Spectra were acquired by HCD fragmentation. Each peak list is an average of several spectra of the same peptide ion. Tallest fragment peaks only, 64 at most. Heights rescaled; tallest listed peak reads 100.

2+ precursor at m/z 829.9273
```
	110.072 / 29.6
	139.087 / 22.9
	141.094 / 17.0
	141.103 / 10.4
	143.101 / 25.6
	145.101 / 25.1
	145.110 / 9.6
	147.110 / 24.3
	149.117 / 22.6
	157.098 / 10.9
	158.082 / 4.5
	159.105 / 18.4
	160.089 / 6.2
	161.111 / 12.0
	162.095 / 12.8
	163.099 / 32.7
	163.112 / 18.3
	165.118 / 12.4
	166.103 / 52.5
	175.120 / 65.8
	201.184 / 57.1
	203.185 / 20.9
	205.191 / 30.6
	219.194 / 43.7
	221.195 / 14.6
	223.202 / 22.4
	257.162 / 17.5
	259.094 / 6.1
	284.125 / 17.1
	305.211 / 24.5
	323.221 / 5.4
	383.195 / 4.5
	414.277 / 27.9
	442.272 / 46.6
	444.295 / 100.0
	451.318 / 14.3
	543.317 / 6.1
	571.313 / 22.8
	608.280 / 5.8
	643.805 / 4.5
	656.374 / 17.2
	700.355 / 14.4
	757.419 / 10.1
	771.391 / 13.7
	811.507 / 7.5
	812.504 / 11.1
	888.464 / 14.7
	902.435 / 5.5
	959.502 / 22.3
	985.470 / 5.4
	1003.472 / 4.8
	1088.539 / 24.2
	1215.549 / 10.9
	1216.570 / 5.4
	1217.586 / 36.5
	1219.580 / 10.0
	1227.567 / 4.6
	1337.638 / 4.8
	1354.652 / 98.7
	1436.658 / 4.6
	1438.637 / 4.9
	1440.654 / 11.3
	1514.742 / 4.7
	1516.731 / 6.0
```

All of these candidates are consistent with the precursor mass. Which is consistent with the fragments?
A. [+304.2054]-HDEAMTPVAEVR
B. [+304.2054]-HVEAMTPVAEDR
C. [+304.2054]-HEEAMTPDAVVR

C, that is, [+304.2054]-HEEAMTPDAVVR.

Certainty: 99%
Annotation: y1 175.120 | y4 444.295 | y6 656.374 | y7 757.419 | y8 888.464 | y9 959.502 | y10 1088.539 | y11 1217.586 | b1 442.272 | b2 571.313 | b3 700.355 | b4 771.391 | b5 902.435 | b6 1003.472 | b8 1215.549 | b8++ 608.280 | b9++ 643.805 | y2-NH3 257.162 | b6-H2O 985.470 | a1 414.277 | a2 543.317 | int. PDA 284.125 | int. PDAV 383.195 | H immonium 110.072 | intact tag 305.211 | b8 isotope 1216.570